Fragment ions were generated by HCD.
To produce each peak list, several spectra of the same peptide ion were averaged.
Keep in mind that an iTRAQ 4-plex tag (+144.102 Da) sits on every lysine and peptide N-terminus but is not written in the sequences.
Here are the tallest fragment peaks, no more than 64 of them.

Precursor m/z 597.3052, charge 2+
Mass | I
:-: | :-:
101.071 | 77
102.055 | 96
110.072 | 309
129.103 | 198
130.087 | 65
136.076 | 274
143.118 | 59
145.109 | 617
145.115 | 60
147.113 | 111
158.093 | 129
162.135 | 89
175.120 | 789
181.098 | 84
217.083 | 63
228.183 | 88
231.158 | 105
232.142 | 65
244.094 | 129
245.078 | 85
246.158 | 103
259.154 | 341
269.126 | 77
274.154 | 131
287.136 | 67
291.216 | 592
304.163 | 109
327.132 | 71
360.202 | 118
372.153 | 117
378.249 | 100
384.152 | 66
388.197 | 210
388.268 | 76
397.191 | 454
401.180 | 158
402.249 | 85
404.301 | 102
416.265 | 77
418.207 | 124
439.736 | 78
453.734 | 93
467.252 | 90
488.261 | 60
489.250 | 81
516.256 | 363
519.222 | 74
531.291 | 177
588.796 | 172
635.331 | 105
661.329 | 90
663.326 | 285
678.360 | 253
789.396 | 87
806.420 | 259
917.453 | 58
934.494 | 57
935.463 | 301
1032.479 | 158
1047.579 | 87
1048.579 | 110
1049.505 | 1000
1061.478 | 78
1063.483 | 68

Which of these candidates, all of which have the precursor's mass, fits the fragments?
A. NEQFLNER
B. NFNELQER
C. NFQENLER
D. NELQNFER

NEQFLNER, candidate A.

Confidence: 0.99
Peak assignments: 175.120 = y1, 304.163 = y2, 418.207 = y3, 531.291 = y4, 678.360 = y5, 806.420 = y6, 935.463 = y7, 259.154 = b1, 388.197 = b2, 516.256 = b3, 663.326 = b4, 158.093 = y1-NH3, 287.136 = y2-NH3, 401.180 = y3-NH3, 661.329 = y5-NH3, 789.396 = y6-NH3, 917.453 = y7-H2O, 231.158 = a1, 360.202 = a2, 488.261 = a3, 635.331 = a4, 588.796 = p-NH3 2+, 101.071 = imm Q, 102.055 = imm E, 145.109 = cleaved tag